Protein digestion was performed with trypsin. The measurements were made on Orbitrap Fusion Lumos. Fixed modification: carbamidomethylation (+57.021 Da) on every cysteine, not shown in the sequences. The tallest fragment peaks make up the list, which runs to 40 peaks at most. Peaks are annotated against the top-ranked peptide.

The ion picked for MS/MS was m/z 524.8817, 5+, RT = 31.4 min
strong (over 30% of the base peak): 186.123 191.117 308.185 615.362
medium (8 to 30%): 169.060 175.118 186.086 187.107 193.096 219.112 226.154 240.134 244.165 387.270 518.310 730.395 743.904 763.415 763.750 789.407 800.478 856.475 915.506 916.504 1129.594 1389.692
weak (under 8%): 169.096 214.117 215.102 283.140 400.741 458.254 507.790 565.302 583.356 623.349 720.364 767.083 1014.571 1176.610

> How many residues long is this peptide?
Length: 23 residues.

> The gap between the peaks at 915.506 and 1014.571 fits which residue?
Between the peaks lies a gap of 99.065, matching valine (V), for which the residue mass is 99.068.

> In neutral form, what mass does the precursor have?
A neutral mass of 2619.372 Da follows from (m/z − 1.00728) × 5.

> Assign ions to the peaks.
175.118 y1
186.086 internal-AN
186.123 internal-GK
187.107 internal-DV-28
191.117 a2
214.117 internal-NV
215.102 internal-DV
219.112 b2
226.154 internal-KP
308.185 y5^2
387.270 y3
400.741 y7^2
458.254 y8^2
507.790 y9^2
518.310 y4
565.302 y10^2
583.356 internal-PKPFI
615.362 y5
730.395 y19^3
743.904 y13^2
763.415 y20^3
763.750 y20^3 M+1
800.478 y7
856.475 y15^2
915.506 y8
1014.571 y9
1129.594 y10

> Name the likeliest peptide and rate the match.
FANVGYEKPKPFIDVDGKPMIVR (99%)

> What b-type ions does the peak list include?
b2.